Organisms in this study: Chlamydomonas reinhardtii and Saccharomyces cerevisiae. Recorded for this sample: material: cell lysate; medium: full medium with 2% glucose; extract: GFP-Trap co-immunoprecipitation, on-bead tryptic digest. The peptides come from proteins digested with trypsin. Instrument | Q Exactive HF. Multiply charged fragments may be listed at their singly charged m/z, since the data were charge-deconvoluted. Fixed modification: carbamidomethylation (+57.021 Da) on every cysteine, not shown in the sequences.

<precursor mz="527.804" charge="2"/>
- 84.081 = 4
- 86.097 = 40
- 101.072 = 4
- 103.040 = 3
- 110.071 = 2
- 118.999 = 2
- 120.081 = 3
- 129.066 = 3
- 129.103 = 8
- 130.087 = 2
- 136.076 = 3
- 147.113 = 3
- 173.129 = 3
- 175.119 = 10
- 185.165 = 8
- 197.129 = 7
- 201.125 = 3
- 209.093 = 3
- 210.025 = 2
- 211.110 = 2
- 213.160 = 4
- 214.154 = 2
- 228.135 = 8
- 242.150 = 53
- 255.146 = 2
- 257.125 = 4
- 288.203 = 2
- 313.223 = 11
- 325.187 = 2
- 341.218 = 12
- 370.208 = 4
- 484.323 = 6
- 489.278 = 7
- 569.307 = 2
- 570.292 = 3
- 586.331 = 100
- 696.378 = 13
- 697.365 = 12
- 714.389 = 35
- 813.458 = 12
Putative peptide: LQQVPQR(cit)GK
Reliability: weak, 50%
Other contenders: LQQVPQ(deam)RGK (weak, 45%)
The site of the modification is ambiguous.
Protein match: Pre-rRNA-processing protein FHL1 (FHL1, P39521)
Peak labels for the leading candidate: immonium K-NH3 84.081, immonium L/I 86.097, immonium Q 101.072, y1-H2O 129.103, y1-NH3 130.087, y1 147.113, int. VP 197.129, a2 214.154, int. QV 228.135, b2 242.150, int. QQ 257.125, int. QVP 325.187, b3 370.208, y4 489.278, y5-NH3 569.307, y5 586.331, y7 813.458